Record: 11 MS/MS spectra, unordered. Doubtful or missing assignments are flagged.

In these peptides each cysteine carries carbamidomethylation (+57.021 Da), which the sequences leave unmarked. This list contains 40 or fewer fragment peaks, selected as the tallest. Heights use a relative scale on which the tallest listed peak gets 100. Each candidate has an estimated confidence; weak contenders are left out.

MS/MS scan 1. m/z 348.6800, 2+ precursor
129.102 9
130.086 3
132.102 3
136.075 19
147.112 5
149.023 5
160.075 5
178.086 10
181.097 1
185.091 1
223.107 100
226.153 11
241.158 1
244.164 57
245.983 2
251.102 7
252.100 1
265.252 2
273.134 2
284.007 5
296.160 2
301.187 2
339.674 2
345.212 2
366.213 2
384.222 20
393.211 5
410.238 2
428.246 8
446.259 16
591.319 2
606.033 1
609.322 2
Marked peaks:
mz,ion
147.112,y1
244.164,y2
345.212,y3
446.259,y4
609.322,y5
251.102,b2
129.102,y1-H2O
130.086,y1-NH3
226.153,y2-H2O
428.246,y4-H2O
296.160,y5-H2O++
223.107,a2
339.674,prec-H2O++
136.075,Imm-Y
Best hit: SYTTPK
Match confidence: firm, 99%
Not ruled out: nothing close
PTMs: none | Chemical formula: C31H49N7O11 | Backbone bonds with an ion: 5 of 5 | Residues whose order the peaks leave open: none

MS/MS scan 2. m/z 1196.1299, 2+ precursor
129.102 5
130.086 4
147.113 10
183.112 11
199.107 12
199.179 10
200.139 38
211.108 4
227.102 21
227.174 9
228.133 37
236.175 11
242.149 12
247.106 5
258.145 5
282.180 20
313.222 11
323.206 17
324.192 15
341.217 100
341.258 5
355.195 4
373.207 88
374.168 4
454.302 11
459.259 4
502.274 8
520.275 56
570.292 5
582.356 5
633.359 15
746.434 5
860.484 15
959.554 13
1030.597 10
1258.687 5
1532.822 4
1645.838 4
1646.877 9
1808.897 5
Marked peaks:
mz,ion
147.113,y1
373.207,y3
520.275,y4
633.359,y5
860.484,y7
959.554,y8
1030.597,y9
1645.838,y15
1808.897,y16
228.133,b2
341.217,b3
454.302,b4
582.356,b5
129.102,y1-H2O
130.086,y1-NH3
258.145,y2-H2O
355.195,y3-H2O
211.108,b2-NH3
323.206,b3-H2O
324.192,b3-NH3
200.139,a2
313.222,a3
199.107,internal PE-CO
199.179,internal LL-CO
227.102,internal PE
227.174,internal LL
242.149,internal LQ
374.168,internal FPE
Best hit: NLLLQYNSGEDLAVNIIFPEK at M+1
Match confidence: good, 90%
Not ruled out: nothing close
PTMs: none | Chemical formula: C109H172N26O34 | Backbone bonds with an ion: 12 of 20 | Residues whose order the peaks leave open: N1-L2, N7-L12, N15-I16, P19-E20

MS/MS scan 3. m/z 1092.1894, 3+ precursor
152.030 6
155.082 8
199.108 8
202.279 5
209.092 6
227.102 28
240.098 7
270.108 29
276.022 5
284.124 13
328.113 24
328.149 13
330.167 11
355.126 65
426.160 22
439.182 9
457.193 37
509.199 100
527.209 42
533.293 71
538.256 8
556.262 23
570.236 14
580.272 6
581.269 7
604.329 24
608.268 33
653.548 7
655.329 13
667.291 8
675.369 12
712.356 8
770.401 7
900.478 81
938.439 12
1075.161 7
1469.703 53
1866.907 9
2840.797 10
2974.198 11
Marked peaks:
mz,ion
533.293,y5
604.329,y6
675.369,y7
900.478,y9
1469.703,y14
240.098,b2
355.126,b3
426.160,b4
527.209,b5
509.199,b5-H2O
608.268,b6-H2O
155.082,internal GP
199.108,internal PT
209.092,internal EP-H2O
227.102,internal EP
284.124,internal GPE
328.113,internal PDD
328.149,internal PET
330.167,internal TVE
457.193,internal EPET
556.262,internal PETEV
570.236,internal PDDLE
655.329,internal PETEVV
667.291,internal PELPDD
Best hit: (pyro)-QQDATVEPETEVVGPELPDDLEPQAAPTSTK
Match confidence: good, 90%
Not ruled out: nothing close
PTMs: cyclisation to pyroglutamate on the N-terminus | Chemical formula: C140H220N34O56 | Backbone bonds with an ion: 9 of 30 | Residues whose order the peaks leave open: Q1-Q2, V6-L17, P18-E22, P23-Q24, P27-K31

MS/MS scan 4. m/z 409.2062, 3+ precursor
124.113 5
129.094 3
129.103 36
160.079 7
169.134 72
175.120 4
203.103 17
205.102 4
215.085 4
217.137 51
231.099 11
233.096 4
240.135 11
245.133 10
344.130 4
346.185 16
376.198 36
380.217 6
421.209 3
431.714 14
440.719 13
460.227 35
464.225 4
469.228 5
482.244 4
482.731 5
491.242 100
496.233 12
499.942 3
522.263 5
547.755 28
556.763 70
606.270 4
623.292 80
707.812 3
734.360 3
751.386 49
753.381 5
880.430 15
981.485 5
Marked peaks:
mz,ion
175.120,y1
460.227,y4
623.292,y5
751.386,y6
376.198,y6++
981.485,y8
491.242,y8++
556.763,y9++
245.133,b2
880.430,b7
440.719,b7++
469.228,b8++
606.270,y5-NH3
734.360,y6-NH3
482.731,y8-NH3++
547.755,y9-H2O++
431.714,b7-H2O++
217.137,a2
203.103,internal TE-CO
205.102,internal MT-CO
215.085,internal MT-H2O
231.099,internal TE
233.096,internal MT
421.209,internal EKY
Best hit: IMTEKYNGNR
Match confidence: firm, 99%
Not ruled out: nothing close
PTMs: none | Chemical formula: C51H84N16O17S | Backbone bonds with an ion: 8 of 9 | Residues whose order the peaks leave open: T3-E4

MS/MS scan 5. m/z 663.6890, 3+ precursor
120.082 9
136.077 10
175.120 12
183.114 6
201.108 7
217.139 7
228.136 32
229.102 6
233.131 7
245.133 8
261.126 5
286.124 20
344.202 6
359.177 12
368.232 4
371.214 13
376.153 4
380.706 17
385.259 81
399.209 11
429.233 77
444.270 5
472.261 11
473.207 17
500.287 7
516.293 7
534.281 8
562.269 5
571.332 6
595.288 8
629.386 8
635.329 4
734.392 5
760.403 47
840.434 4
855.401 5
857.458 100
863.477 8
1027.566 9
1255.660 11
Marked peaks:
mz,ion
175.120,y1
385.259,y3
500.287,y4
760.403,y6
380.706,y6++
857.458,y7
429.233,y7++
1027.566,y9
1255.660,y11
228.136,b3
359.177,b4
472.261,b5
571.332,b6
734.392,b7
368.232,y3-NH3
840.434,y7-NH3
444.270,a5
201.108,internal PM-CO
217.139,internal MI-CO
229.102,internal PM
233.131,internal YP-CO
245.133,internal MI
261.126,internal YP
286.124,internal PMG
344.202,internal VMI
376.153,internal PYD
399.209,internal PMGL
473.207,internal PPYD
136.077,Imm-Y
Best hit: GAVMIVYPMGLPPYDPIR
Match confidence: firm, 99%
Not ruled out: nothing close
PTMs: none | Chemical formula: C93H145N21O23S2 | Backbone bonds with an ion: 11 of 17 | Residues whose order the peaks leave open: G1-V3, P8-M9, G10-L11, P13-Y14, P16-I17

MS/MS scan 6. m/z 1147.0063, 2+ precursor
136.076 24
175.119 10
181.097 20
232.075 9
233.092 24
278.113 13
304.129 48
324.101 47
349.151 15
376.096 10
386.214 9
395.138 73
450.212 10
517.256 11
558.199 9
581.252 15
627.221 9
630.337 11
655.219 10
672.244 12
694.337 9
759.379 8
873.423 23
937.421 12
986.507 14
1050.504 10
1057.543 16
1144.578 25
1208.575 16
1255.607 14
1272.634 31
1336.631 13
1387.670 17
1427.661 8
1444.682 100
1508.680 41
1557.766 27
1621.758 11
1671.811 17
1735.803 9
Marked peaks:
mz,ion
175.119,y1
450.212,y3
581.252,y4
694.337,y5
937.421,y7
1050.504,y8
1208.575,y10
1336.631,y11
1508.680,y13
1621.758,y14
1735.803,y15
324.101,b2
395.138,b3
558.199,b4
672.244,b5
386.214,y3-CH4SO
517.256,y4-CH4SO
630.337,y5-CH4SO
759.379,y6-CH4SO
873.423,y7-CH4SO
986.507,y8-CH4SO
1057.543,y9-CH4SO
1144.578,y10-CH4SO
1272.634,y11-CH4SO
1444.682,y13-CH4SO
1557.766,y14-CH4SO
1671.811,y15-CH4SO
655.219,b5-NH3
232.075,internal CA
278.113,internal YN
349.151,internal AYN
136.076,Imm-Y
Best hit: YCAYNIGDQSAINELMQM(ox)R
Match confidence: good, 95%
Not ruled out: nothing close
PTMs: oxidation on M18 | Chemical formula: C95H149N27O33S3 | Backbone bonds with an ion: 13 of 18 | Residues whose order the peaks leave open: Y1-C2, G7-D8, S10-A11, N13-E14, Q17-M18

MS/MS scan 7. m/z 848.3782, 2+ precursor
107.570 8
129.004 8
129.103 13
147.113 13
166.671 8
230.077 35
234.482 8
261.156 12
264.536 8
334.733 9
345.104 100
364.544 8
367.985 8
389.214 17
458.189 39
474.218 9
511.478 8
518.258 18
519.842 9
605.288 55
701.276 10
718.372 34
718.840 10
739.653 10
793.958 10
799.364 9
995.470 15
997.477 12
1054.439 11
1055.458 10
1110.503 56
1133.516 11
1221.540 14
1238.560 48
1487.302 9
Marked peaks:
mz,ion
147.113,y1
261.156,y2
389.214,y3
518.258,y4
605.288,y5
718.372,y6
995.470,y8
1110.503,y9
1238.560,y10
230.077,b2
345.104,b3
458.189,b4
701.276,b6
129.103,y1-H2O
1221.540,y10-NH3
Best hit: N(deam)NDLQDNYLSEQNK
Match confidence: tentative, 60%
Not ruled out: NN(deam)DLQDNYLSEQNK [tentative, 40%]
Same sequence; the site is what is uncertain.

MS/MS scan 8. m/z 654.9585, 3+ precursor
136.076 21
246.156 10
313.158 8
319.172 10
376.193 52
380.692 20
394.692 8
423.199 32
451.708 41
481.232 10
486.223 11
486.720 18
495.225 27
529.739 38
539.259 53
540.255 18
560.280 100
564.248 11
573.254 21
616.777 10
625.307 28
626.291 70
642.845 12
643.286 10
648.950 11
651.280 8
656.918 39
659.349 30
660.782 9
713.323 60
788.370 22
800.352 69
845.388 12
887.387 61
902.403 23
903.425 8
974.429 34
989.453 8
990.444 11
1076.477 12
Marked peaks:
mz,ion
319.172,y3
376.193,y4
539.259,y5
626.291,y6
713.323,y7
800.352,y8
887.387,y9
974.429,y10
902.403,b9
1076.477,b11
648.950,prec-H2O+++
136.076,Imm-Y
Best hit: PQN(deam)QGGYGVSSSSSSYGSGR
Match confidence: speculative, 35%
Not ruled out: PQ(deam)NQGGYGVSSSSSSYGSGR [speculative, 25%]; PQNQ(deam)GGYGVSSSSSSYGSGR [speculative, 20%]; PQNQGGYGVSSSSSSYGSGR at M+1 [speculative, 10%]

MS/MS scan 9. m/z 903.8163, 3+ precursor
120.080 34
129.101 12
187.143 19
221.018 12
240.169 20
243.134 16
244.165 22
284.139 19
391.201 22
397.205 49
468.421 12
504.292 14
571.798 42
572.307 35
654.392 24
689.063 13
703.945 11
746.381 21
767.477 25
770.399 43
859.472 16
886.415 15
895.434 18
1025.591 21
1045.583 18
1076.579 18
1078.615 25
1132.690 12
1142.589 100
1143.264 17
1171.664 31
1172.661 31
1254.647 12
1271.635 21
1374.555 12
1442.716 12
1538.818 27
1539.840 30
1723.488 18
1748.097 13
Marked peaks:
mz,ion
244.165,y2
391.201,y3
504.292,y4
746.381,y6
859.472,y7
1142.589,y9
571.798,y9++
1271.635,y10
1538.818,y13
654.392,b6
767.477,b7
1171.664,b10
129.101,y1-H2O
1076.579,y18-NH3++
243.134,internal IE
284.139,internal PW
397.205,internal PGIE
120.080,Imm-F
1172.661,b10 isotope
Best hit: GIKNQLIEQFPGIEPWLNQIM(ox)PK
Match confidence: good, 90%
Not ruled out: nothing close
PTMs: oxidation on M21 | Chemical formula: C125H197N31O34S | Backbone bonds with an ion: 10 of 22 | Residues whose order the peaks leave open: G1-L6, E8-F10, P11-I13, P15-W16, N18-Q19, P22-K23

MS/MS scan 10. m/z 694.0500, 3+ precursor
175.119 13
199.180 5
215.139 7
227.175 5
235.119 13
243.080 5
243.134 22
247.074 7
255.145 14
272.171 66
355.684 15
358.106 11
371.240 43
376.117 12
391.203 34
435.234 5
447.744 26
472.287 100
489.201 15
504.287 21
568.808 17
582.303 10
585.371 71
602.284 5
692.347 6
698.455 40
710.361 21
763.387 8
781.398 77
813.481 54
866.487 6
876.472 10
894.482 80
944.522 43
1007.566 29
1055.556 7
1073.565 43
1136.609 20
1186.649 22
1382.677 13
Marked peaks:
mz,ion
175.119,y1
272.171,y2
371.240,y3
472.287,y4
585.371,y5
698.455,y6
813.481,y7
944.522,y8
1073.565,y9
1186.649,y10
235.119,b2
435.234,b4
582.303,b5
710.361,b6
355.684,b6++
781.398,b7
391.203,b7++
894.482,b8
447.744,b8++
1007.566,b9
504.287,b9++
1136.609,b10
568.808,b10++
1382.677,b12
255.145,y2-NH3
1055.556,y9-H2O
692.347,b6-H2O
763.387,b7-H2O
876.472,b8-H2O
866.487,a8
199.180,internal LL-CO
215.139,internal LT
227.175,internal LL
243.134,internal LE
247.074,internal MD
358.106,internal EMD-H2O
376.117,internal EMD
489.201,internal LEMD
Best hit: HPSLFQALLEMDLLTVPR
Match confidence: firm, 99%
Not ruled out: nothing close
PTMs: none | Chemical formula: C95H154N24O26S | Backbone bonds with an ion: 15 of 17 | Residues whose order the peaks leave open: H1-P2, S3-L4

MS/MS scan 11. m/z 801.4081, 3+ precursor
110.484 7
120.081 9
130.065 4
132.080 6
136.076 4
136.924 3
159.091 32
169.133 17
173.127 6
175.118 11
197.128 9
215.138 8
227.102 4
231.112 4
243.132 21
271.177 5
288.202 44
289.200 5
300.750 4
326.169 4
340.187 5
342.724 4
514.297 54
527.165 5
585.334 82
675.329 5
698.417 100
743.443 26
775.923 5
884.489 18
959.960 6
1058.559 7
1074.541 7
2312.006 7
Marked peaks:
mz,ion
175.118,y1
288.202,y2
514.297,y4
585.334,y5
698.417,y6
884.489,y7
1058.559,y9
243.132,b2
271.177,y2-NH3
326.169,b3-H2O
215.138,a2
169.133,internal PV-CO
197.128,internal PV
227.102,internal PE
340.187,internal PEL
120.081,Imm-F
136.076,Imm-Y
159.091,Imm-W
Best hit: IETFLNHYPVESSWIAPELR at M+1
Match confidence: good, 90%
Not ruled out: nothing close
PTMs: none | Chemical formula: C112H165N27O32 | Backbone bonds with an ion: 8 of 19 | Residues whose order the peaks leave open: I1-E2, T3-E11, P17-E18

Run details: Taxon: Homo sapiens. The protein sample was treated with trypsin for digestion. Fragmented using HCD.